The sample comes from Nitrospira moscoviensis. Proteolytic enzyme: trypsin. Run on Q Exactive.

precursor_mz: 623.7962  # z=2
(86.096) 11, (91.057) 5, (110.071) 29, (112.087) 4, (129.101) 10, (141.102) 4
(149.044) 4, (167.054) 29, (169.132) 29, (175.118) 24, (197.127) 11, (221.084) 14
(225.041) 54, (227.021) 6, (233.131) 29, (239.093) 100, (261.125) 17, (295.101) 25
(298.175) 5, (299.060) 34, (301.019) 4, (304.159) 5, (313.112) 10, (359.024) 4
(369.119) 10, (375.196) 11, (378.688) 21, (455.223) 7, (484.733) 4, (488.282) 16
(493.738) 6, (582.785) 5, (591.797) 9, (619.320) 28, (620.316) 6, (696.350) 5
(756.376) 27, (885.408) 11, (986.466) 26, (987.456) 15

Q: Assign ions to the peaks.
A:
ion	m/z
imm(L/I)	86.096
imm(H)	110.071
imm(R-NH3)	112.087
y1	175.118
b2-CH4SO	197.127
a2	233.131
b2	261.125
b3-CH4SO	298.175
y2	304.159
y3	375.196
y6++	378.688
y8-H2O++	484.733
y4	488.282
y8++	493.738
precursor-CH4SO++	591.797
y5	619.320
y6	756.376
y8	986.466

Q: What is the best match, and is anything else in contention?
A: M(ox)LTEHMIAER (very high)

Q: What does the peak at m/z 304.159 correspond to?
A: m/z 304.159, ion y2, the last 2 residues (ER), charge 1+.

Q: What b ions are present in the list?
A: b2.

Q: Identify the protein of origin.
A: DUF465 domain-containing protein (NITMOv2_1470, A0A0K2GBD3), residues 1 to 10.